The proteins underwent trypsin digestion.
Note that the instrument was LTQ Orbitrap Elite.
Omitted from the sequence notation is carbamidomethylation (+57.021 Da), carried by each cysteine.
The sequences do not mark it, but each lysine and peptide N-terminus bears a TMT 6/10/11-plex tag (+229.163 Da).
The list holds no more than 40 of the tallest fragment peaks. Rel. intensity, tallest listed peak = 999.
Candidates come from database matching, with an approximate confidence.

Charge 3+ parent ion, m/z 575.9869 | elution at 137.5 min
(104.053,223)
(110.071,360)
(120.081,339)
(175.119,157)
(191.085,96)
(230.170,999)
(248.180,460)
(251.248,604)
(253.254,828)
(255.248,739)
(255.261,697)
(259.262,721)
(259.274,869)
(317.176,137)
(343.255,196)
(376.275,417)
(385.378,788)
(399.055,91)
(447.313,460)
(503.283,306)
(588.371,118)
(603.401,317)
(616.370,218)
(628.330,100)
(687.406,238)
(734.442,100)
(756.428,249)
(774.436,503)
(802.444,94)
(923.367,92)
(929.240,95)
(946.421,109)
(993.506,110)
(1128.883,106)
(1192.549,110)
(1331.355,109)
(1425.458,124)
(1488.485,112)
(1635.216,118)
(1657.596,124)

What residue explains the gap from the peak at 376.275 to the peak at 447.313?
The spacing comes out at 71.038. That corresponds to alanine (A), residue mass 71.037.

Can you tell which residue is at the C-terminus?
Lysine [K].

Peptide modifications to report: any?
No.

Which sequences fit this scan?
1) ICIASMSMGVAK - 99%

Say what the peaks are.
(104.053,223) immonium M
(110.071,360) none
(120.081,339) none
(175.119,157) none
(191.085,96) none
(230.170,999) tag ion
(248.180,460) none
(251.248,604) none
(253.254,828) none
(255.248,739) none
(255.261,697) none
(259.262,721) none
(259.274,869) none
(317.176,137) none
(343.255,196) b1+
(376.275,417) y1+
(385.378,788) none
(399.055,91) none
(447.313,460) y2+
(503.283,306) b2+
(588.371,118) a3+
(603.401,317) y4+
(616.370,218) b3+
(628.330,100) none
(687.406,238) b4+
(734.442,100) y5+
(756.428,249) b5-H2O+
(774.436,503) b5+
(802.444,94) none
(923.367,92) none
(929.240,95) none
(946.421,109) none
(993.506,110) none
(1128.883,106) none
(1192.549,110) none
(1331.355,109) none
(1425.458,124) none
(1488.485,112) none
(1635.216,118) none
(1657.596,124) none

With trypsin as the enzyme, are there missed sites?
The peptide contains none.

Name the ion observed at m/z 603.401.
m/z 603.401 = y4+; the last 4 residues (GVAK), charge 1+.